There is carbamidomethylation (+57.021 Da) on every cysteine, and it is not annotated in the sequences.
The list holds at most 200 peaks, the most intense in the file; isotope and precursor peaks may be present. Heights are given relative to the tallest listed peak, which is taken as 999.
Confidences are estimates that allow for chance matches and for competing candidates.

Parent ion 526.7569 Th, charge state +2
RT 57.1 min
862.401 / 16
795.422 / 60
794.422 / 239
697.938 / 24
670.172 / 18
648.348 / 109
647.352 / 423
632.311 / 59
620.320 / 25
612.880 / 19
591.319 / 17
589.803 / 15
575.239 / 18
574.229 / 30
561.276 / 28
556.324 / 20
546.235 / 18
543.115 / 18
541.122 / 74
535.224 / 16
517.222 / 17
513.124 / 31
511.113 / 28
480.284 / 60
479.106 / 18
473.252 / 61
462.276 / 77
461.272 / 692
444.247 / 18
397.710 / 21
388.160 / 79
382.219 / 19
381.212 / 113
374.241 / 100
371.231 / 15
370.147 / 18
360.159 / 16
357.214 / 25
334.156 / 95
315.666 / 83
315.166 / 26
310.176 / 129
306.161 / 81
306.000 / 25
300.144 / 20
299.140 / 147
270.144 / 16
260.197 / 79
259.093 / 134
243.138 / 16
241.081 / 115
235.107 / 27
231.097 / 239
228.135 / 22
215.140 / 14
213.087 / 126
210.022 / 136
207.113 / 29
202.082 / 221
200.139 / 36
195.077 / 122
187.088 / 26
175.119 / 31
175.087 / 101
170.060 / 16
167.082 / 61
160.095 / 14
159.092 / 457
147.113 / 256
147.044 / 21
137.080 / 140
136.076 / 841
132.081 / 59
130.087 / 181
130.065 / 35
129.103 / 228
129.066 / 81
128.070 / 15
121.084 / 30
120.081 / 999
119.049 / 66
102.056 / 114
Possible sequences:
- EEFWSNIK 0.99
Modifications: none; Molecular formula: C49H69N11O15; Calculated monoisotopic mass: 1051.4975 Da; Bonds covered: 6 of 7; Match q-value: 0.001; Source protein: 3-oxoacyl-[acyl-carrier-protein] synthase 2 (fabF, Q18B43); Position in protein: 21-28; Species: Clostridioides difficile; Observed mass: 1051.499 Da; Order not fixed by the main ion series: none
Ions assigned: a(1) 102.06, immonium F 120.08, immonium F isotope 121.08, y(1)-H2O 129.10, y(1)-NH3 130.09, y(1) 147.11, immonium W 159.09, immonium W isotope 160.10, int. NI-CO 200.14, int. SN 202.08, int. NI 228.14, a(2) 231.10, b(2)-H2O 241.08, b(2) 259.09, y(2) 260.20, int. FW-CO 306.16, int. SNI 315.17, y(5)-NH3^2+ 315.67, int. FW 334.16, y(3)-NH3 357.21, y(3) 374.24, int. WSN 388.16, y(6)^2+ 397.71, y(4)-NH3 444.25, y(4) 461.27, y(4) isotope 462.28, b(4)-H2O 574.23, y(5) 647.35, y(6) 794.42, y(6) isotope 795.42

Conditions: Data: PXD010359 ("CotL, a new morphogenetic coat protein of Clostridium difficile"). Sample source (organism): Clostridioides difficile 630. The sample: strain: 630; material: spores; extract: total spore proteins, urea 8 M. The proteins underwent trypsin digestion. Precursors were fragmented using HCD; instrument: Q Exactive HF.